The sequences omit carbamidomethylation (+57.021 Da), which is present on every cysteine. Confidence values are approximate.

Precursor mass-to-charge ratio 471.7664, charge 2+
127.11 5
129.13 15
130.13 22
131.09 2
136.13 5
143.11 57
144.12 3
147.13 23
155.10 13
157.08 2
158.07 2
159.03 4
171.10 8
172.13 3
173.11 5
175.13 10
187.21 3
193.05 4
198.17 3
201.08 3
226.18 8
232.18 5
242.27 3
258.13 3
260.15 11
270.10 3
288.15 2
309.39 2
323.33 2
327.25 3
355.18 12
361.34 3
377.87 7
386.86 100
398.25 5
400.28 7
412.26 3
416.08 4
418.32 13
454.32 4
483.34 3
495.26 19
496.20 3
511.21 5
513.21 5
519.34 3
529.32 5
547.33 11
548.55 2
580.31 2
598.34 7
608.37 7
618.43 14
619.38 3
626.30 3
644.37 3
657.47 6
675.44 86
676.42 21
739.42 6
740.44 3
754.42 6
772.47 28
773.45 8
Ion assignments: 147.13 = y1 +K, 260.15 = y2 +L, 361.34 = y3 +T, 418.32 = y4 +G, 547.33 = y5 +E, 618.43 = y6 +A, 675.44 = y7 +G, 772.47 = y8 +P, 386.86 = y8^2, 171.10 = b2 +GL, 129.13 = y1-H2O, 130.13 = y1-NH3, 400.28 = y4-H2O, 529.32 = y5-H2O, 657.47 = y7-H2O, 754.42 = y8-H2O, 143.11 = a2, 619.38 = y6 M+1, 676.42 = y7 M+1, 773.45 = y8 M+1
Assignment: GLPGAEGTLK (near certain)
Mass error: +0.1 ppm
Share of listed intensity explained: 69%
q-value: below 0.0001
Protein match: Small ribosomal subunit protein bS16 (rpsP, A0QV37)
Location: 85-94
Protein's organism: Mycolicibacterium smegmatis
Observed mass: 941.518 Da

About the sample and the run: Sampled organism(s): Mycolicibacterium smegmatis. The proteins were cleaved with trypsin. Source instrument: Orbitrap Fusion. The fragment scans are low resolution (about ±0.5 m/z).